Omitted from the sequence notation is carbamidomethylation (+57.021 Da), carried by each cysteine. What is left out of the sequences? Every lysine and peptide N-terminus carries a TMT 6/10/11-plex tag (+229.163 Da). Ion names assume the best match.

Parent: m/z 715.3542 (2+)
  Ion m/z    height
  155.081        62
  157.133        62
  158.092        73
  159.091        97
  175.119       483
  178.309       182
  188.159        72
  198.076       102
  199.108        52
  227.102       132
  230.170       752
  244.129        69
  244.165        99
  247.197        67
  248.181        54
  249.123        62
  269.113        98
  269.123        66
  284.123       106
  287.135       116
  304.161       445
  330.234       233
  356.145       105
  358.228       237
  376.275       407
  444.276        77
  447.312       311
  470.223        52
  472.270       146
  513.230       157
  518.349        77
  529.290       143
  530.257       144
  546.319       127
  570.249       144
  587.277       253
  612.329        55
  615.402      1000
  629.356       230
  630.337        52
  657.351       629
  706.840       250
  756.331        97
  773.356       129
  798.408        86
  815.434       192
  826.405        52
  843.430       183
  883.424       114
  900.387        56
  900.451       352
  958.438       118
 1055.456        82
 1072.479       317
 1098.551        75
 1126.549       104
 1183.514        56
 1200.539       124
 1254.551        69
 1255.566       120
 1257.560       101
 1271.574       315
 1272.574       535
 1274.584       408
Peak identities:
GP internal	155.081
y1-NH3	158.092
immonium W	159.091
y1	175.119
PE-CO internal	199.108
PE internal	227.102
whole tag	230.170
GPE internal	284.123
y2-NH3	287.135
y2	304.161
a1	330.234
PEE internal	356.145
b1	358.228
a2	444.276
b2	472.270
y4-NH3	513.230
b3	529.290
y4	530.257
y5-NH3	570.249
y5	587.277
a4	629.356
b4	657.351
parent-NH3++	706.840
y6-NH3	756.331
y6	773.356
a5	815.434
b5-NH3	826.405
b5	843.430
b6-NH3	883.424
b6	900.451
y8	958.438
y9-NH3	1055.456
y9	1072.479
a8	1098.551
b8	1126.549
Best candidate: QNGQWGPEER (high, 99%)
Chemical formula: C58[13C]4H93N18[15N]O20
Cleavages seen: 8 of 9
Source protein: Galectin-9 (Lgals9, O08573)
Precursor neutral mass: 1428.694 Da

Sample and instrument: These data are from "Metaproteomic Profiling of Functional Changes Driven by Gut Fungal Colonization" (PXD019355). The sample was taken from Mus musculus. The sample: material: jejunal tissue. Proteins were cut into peptides with trypsin. Acquisition: HCD on Orbitrap Fusion Lumos.